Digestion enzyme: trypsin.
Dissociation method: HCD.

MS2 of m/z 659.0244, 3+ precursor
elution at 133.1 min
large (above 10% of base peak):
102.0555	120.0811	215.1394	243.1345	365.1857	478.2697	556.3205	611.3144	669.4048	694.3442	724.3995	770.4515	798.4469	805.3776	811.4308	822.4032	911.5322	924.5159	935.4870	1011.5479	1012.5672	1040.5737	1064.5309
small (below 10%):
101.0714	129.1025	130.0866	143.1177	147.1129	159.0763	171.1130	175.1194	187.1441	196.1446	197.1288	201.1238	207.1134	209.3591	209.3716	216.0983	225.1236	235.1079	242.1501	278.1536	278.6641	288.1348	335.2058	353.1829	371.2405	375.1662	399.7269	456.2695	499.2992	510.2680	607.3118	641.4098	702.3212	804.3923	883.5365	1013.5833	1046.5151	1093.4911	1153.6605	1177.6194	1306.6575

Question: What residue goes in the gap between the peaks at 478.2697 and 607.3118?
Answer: The spacing of 129.0421 matches glutamine (Q) with deamidation, whose residue mass is 129.0426.

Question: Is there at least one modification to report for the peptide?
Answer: Yes. Present: deamidation on Q13.

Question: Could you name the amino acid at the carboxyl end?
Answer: K, lysine.

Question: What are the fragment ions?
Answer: y1 +K 147.1129; y2 +M 278.1536; y3 +S 365.1857; y4 +L 478.2697; y5 +Q(deam) 607.3118; y6 +S 694.3442; y7 +Q 822.4032; y8 +L 935.4870; y9 +E 1064.5309; y10 +I 1177.6194; y11 +E 1306.6575; b3 +RTL 371.2405; b4 +Q 499.2992; b5 +G 556.3205; b5^2+ 278.6641; b6 +L 669.4048; b6^2+ 335.2058; b7 +E 798.4469; b7^2+ 399.7269; b8 +I 911.5322; b8^2+ 456.2695; b9 +E 1040.5737; b10 +L 1153.6605; y1-H2O 129.1025; y1-NH3 130.0866; y7-H2O 804.3923; y7-NH3 805.3776; y9-H2O 1046.5151; a6 641.4098; a7 770.4515; a8 883.5365; int(GL-CO) 143.1177; int(GL) 171.1130; int(TL-CO) 187.1441; int(TL-H2O) 197.1288; int(LS) 201.1238; int(TL) 215.1394; int(QS) 216.0983; int(LE-H2O) 225.1236; int(LQ) 242.1501; int(LE) 243.1345; imm Q 101.0714; imm E 102.0555

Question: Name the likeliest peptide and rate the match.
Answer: RTLQGLEIELQSQ(deam)LSMK 0.99
Probable co-eluting peptide: ASFSLSLTFTSR (2+, m/z 658.85): b2 159.0763; y1 175.1194; y4 510.2680; y5 611.3144; y6 724.3995; y7 811.4308; y8 924.5159; y9 1011.5479